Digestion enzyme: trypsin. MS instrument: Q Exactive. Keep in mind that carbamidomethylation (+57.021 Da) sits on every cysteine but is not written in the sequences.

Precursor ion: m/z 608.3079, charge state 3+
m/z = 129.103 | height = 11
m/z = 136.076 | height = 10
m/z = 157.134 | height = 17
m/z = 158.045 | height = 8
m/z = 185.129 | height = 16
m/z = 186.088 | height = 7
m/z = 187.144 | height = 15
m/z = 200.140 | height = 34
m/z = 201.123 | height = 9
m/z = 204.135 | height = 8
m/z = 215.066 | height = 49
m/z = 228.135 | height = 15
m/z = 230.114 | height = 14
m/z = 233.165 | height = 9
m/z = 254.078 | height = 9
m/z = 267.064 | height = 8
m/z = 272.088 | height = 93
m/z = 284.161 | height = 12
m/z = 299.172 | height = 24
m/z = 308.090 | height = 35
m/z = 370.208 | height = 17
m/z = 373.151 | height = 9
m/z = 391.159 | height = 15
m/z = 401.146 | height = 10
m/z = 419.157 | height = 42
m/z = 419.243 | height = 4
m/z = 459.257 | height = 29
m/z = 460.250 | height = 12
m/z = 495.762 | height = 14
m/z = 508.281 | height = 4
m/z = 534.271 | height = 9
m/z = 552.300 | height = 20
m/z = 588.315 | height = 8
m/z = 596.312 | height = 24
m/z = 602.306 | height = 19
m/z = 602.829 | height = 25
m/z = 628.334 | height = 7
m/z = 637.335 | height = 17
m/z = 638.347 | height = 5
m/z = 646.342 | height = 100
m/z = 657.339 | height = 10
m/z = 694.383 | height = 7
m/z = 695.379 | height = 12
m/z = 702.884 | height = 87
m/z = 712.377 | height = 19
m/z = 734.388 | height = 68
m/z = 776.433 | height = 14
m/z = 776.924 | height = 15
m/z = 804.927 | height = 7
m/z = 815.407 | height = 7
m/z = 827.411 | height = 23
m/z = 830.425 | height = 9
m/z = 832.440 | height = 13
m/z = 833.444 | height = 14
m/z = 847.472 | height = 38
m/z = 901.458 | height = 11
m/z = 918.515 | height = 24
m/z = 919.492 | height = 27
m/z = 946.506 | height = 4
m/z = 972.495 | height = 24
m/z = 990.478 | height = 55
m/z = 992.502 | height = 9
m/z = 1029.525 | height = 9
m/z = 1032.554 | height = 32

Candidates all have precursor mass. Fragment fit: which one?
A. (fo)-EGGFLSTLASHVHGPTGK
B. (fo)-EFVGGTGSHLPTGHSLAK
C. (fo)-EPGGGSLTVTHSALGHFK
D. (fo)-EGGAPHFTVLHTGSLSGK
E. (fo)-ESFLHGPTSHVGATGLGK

(A)
Ion types: b and y; matched: 19 for A, 3 for B, 2 for C, 7 for D and 3 for E.

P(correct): 90%
Fragment annotation:
204.135 → y2
459.257 → y5
596.312 → y6
695.379 → y7
832.440 → y8
919.492 → y9
460.250 → y9²⁺
495.762 → y10²⁺
552.300 → y11²⁺
602.829 → y12²⁺
646.342 → y13²⁺
702.884 → y14²⁺
776.433 → y15²⁺
804.927 → y16²⁺
833.444 → y17²⁺
158.045 → b1
215.066 → b2
272.088 → b3
419.157 → b4
129.103 → y1-H2O
901.458 → y9-H2O
972.495 → y10-H2O
637.335 → y13-H2O²⁺
694.383 → y14-NH3²⁺
254.078 → b3-H2O
401.146 → b4-H2O
815.407 → b8-H2O
391.159 → a4
602.306 → parent-H2O³⁺
157.134 → int LA-CO
185.129 → int LA
201.123 → int LS